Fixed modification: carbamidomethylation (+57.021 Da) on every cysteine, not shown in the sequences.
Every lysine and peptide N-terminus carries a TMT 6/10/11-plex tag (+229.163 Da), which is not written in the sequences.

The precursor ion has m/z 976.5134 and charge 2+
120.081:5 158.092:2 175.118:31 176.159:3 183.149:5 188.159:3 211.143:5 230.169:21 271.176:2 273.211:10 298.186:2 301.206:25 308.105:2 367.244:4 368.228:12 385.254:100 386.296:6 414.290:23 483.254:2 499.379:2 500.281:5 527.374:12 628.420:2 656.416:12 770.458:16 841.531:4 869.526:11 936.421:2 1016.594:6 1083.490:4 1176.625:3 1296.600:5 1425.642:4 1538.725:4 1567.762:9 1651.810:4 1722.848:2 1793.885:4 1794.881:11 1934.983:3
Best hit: ALLENVFCFEDPLR
Probability: 99%
Elemental formula: C86[13C]4H139N20[15N]O25S
Bond coverage: 11 of 13
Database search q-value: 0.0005
Protein's organism: Nematostella vectensis
Measured neutral mass: 1951.012 Da
Annotated peaks:
imm F: 120.081
y1-17: 158.092
y1: 175.118
int. PL-28: 183.149
int. PL: 211.143
tag ion: 230.169
y2-17: 271.176
a1: 273.211
b1: 301.206
int. FC: 308.105
y3-18: 367.244
y3-17: 368.228
y3: 385.254
a2: 386.296
b2: 414.290
y4-17: 483.254
a3: 499.379
y4: 500.281
b3: 527.374
a4: 628.420
b4: 656.416
b5: 770.458
a6: 841.531
b6: 869.526
y7: 936.421
b7: 1016.594
y8: 1083.490
b8: 1176.625
y10: 1296.600
y11: 1425.642
y12: 1538.725
b11: 1567.762
y13: 1651.810

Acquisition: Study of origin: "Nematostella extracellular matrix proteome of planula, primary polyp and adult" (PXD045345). Derived from Nematostella vectensis. The sample: material: decellularized mesoglea (extracellular matrix). Proteolytic enzyme: trypsin. Run on Q Exactive.